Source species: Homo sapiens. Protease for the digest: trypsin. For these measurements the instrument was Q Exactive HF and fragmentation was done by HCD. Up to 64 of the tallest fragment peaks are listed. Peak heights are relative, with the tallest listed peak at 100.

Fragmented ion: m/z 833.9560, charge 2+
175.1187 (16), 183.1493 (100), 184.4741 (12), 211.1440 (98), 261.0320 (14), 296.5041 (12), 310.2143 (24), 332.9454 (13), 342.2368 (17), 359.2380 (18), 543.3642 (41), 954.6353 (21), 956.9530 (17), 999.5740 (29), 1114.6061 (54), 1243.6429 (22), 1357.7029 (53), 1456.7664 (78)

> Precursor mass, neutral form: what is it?
Taking the proton mass 1.00728 off the m/z and then multiplying by 2 gives 1665.897 Da.

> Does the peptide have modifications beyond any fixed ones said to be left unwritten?
No modifications to list.

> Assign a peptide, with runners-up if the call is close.
PIVNEDDELVAIIAR [99%]

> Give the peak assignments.
- y1, 175.1187
- a2, 183.1493
- b2, 211.1440
- b3, 310.2143
- y3, 359.2380
- y5, 543.3642
- y9, 999.5740
- y10, 1114.6061
- y11, 1243.6429
- y12, 1357.7029
- y13, 1456.7664

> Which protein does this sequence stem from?
Inosine-5'-monophosphate dehydrogenase 2 (IMPDH2, P12268), residues 210 to 224.